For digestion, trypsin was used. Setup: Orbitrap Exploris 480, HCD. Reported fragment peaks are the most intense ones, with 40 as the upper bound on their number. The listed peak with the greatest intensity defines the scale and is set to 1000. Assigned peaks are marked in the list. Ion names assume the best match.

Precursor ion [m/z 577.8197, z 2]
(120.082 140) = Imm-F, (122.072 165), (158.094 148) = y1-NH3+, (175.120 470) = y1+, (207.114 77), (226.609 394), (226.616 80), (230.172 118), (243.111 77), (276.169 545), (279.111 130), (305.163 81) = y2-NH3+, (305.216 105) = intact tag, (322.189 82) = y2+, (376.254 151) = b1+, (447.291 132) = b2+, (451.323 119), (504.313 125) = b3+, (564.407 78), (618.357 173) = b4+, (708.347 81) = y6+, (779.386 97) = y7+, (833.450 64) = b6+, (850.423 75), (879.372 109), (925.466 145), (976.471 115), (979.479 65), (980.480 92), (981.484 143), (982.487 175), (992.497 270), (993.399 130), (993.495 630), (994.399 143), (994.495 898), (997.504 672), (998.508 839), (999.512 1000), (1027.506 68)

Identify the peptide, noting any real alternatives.
[+304.2071]-AAGNQSFR (firm, 99%)

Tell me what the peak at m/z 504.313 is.
That peak, m/z 504.313, is b3+: the first 3 residues (AAG), charge 1+.

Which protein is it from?
Isoform 2 of Mitochondrial import receptor subunit TOM34 (Tomm34, Q9CYG7-2), residues 14 to 21.